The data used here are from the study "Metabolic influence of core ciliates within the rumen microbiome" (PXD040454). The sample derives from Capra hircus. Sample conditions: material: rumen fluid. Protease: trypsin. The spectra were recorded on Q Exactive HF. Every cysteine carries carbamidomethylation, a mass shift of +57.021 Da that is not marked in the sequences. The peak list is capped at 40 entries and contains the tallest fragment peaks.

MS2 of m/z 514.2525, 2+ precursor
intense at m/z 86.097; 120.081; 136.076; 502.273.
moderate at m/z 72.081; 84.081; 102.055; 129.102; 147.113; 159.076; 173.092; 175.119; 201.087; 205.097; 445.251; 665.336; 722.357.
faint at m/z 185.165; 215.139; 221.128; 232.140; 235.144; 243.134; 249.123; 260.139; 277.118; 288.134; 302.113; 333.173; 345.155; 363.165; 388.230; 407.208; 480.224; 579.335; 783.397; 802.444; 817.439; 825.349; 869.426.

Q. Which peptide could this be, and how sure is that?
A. GTFGYGGGVGR [firm, 99%]

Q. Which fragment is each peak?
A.
72.081  Imm-V
120.081  Imm-F
136.076  Imm-Y
159.076  b2
175.119  y1
205.097  internal FG
221.128  internal TF-CO
232.140  y2
249.123  internal TF
288.134  b3-H2O
333.173  y7++
345.155  b4-H2O
363.165  b4
388.230  y4
445.251  y5
502.273  y6
665.336  y7
722.357  y8
869.426  y9